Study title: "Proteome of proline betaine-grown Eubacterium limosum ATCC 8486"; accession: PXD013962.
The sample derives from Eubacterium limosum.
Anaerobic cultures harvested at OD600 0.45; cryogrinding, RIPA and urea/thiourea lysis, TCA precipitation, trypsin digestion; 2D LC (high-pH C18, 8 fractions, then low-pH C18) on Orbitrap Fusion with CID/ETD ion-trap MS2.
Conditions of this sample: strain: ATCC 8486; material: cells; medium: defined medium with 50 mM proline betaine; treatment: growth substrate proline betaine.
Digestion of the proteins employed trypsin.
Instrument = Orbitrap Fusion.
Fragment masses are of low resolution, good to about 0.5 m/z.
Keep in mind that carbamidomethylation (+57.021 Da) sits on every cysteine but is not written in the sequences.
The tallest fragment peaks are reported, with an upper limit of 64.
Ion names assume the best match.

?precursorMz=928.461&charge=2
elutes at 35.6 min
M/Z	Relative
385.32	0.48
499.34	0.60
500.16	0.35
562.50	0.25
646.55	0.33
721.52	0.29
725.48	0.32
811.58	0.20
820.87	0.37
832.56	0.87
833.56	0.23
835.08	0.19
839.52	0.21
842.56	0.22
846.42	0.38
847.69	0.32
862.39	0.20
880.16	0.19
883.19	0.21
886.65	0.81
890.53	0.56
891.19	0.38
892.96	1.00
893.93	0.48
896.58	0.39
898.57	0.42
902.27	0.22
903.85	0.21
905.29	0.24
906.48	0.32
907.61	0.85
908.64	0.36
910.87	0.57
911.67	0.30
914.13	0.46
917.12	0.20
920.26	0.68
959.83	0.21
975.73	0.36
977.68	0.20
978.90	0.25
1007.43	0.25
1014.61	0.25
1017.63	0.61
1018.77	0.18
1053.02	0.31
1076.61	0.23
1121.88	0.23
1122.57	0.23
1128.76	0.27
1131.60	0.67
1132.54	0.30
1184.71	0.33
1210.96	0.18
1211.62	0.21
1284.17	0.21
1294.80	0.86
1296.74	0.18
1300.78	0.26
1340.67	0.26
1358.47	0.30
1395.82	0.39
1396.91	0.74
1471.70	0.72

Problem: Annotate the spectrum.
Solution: 385.32 y(3)+ | 499.34 y(4)+ | 562.50 b(5)+ | 646.55 y(5)+ | 725.48 b(6)+ | 832.56 y(6)+ | 833.56 y(6)+ 13C | 839.52 b(7)+ | 896.58 b(8)+ | 1007.43 b(9)-NH3+ | 1017.63 y(8)+ | 1018.77 y(8)+ 13C | 1131.60 y(9)+ | 1132.54 y(9)+ 13C | 1294.80 y(10)+ | 1340.67 b(11)-NH3+ | 1395.82 y(11)+ | 1471.70 b(12)+

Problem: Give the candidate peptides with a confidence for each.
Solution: FAEITYNGQWFNPLR, probability 0.99

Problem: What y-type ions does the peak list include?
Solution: y3, y4, y5, y6, y8, y9, y10 and y11.

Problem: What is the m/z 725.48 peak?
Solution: It is b(6)+ at m/z 725.48: the first 6 residues (FAEITY), charge 1+.